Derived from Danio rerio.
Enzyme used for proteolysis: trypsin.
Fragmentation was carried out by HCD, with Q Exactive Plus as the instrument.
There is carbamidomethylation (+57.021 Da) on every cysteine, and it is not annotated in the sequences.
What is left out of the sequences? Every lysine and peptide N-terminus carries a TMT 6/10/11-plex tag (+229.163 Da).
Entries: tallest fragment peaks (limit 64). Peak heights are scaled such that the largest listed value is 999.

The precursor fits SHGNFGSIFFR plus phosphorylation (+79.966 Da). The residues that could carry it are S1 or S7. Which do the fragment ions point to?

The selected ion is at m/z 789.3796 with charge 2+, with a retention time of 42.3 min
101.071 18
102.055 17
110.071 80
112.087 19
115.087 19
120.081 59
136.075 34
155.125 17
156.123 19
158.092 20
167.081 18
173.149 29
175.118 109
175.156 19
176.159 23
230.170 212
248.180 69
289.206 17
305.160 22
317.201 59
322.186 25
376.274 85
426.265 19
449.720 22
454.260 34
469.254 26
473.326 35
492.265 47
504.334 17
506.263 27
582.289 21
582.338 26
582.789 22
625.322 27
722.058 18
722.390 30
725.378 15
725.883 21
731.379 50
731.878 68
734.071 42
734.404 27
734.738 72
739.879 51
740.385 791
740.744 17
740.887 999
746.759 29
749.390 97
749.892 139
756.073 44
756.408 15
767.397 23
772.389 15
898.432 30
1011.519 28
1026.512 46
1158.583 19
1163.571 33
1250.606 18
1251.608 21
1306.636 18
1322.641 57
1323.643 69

b1 at 317.201, b2 at 454.260 and b4 at 625.322: consistent with S7, not with S1. The site of modification is S7; the peptide is SHGNFGS[Phospho]IFFR.

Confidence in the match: 0.99
Matched peaks: {"y1": 175.118, "y2": 322.186, "y3": 469.254, "y4": 582.338, "b1": 317.201, "b2": 454.260, "b4": 625.322, "b5": 772.389, "y1-NH3": 158.092, "y2-NH3": 305.160, "y9-H3PO4": 1026.512, "y10-H3PO4": 1163.571, "y10-H3PO4++": 582.289, "b7-H3PO4": 898.432, "b7-H3PO4++": 449.720, "b8-H3PO4": 1011.519, "b8-H3PO4++": 506.263, "b9-H3PO4": 1158.583, "a1": 289.206, "a2": 426.265, "parent-H3PO4++": 740.385, "imm(H)": 110.071, "imm(R-NH3)": 112.087, "imm(F)": 120.081, "tag ion": 230.170, "y10-H3PO4++ isotope": 582.789, "parent-H3PO4++ isotope": 740.887}